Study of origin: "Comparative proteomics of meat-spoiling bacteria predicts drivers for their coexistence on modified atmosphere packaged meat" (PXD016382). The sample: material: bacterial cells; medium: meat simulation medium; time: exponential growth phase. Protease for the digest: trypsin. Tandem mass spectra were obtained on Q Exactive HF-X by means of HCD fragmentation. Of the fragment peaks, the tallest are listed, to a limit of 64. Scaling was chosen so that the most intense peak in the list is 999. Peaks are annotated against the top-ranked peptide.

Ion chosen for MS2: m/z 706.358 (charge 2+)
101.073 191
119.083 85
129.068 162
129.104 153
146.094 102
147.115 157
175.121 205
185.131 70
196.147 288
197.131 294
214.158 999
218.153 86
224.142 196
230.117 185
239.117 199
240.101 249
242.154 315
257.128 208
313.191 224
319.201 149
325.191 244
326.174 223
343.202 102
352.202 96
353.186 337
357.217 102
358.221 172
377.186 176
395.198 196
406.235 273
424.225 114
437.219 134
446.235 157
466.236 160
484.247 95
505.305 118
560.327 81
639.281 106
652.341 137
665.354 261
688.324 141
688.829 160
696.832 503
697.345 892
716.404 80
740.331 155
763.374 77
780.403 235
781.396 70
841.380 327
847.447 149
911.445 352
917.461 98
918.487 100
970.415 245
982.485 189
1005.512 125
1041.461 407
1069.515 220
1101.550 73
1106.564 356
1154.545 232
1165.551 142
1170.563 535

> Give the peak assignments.
147.115 = y1, 218.153 = y2, 319.201 = y3, 406.235 = y4, 505.305 = y5, 652.341 = y6, 780.403 = y7, 911.445 = y8, 982.485 = y9, 1069.515 = y10, 1170.563 = y11, 242.154 = b2, 343.202 = b3, 129.104 = y1-H2O, 716.404 = y7-CH4SO, 763.374 = y7-NH3, 847.447 = y8-CH4SO, 918.487 = y9-CH4SO, 1005.512 = y10-CH4SO, 1106.564 = y11-CH4SO, 224.142 = b2-H2O, 325.191 = b3-H2O, 326.174 = b3-NH3, 484.247 = b5-NH3, 101.073 = a1, 214.158 = a2

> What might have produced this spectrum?
1. QITSAMQM(+15.99)VSTAK | 99%
Apparently also in the isolation window: QQIAETTSDFDR [z=2] - 175.121 = y1, 257.128 = b2, 437.219 = y3, 639.281 = y5, 740.331 = y6, 841.380 = y7, 1041.461 = y9, 1154.545 = y10